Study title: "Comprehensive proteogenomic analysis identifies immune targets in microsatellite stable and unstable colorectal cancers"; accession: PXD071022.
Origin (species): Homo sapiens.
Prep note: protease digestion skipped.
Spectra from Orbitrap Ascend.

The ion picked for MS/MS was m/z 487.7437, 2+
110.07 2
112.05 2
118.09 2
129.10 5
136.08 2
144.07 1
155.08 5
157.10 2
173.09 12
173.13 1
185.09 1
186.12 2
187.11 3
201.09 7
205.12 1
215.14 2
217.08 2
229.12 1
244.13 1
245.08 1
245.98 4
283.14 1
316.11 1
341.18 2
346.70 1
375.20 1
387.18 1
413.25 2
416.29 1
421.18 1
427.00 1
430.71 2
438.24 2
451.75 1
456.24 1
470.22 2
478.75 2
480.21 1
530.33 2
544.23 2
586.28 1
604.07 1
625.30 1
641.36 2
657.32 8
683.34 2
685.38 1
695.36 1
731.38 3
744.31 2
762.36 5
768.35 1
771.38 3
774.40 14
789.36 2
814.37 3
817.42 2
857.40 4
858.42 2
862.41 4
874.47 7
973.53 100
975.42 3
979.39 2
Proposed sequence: AEDENGKIV
Conf.: confident
Chemical formula: C40H67N11O17; Theoretical neutral mass: 973.4716 Da; Share of listed intensity explained: 18%; Order not shown by the fragments: A1-E2, G6-K7
Ions assigned:
| m/z | ion |
|---|---|
| 118.09 | y1 |
| 173.09 | a2 |
| 201.09 | b2 |
| 316.11 | b3 |
| 416.29 | y4 |
| 530.33 | y5 |
| 641.36 | y6-H2O |
| 744.31 | b7 |
| 774.40 | y7 |
| 857.40 | b8 |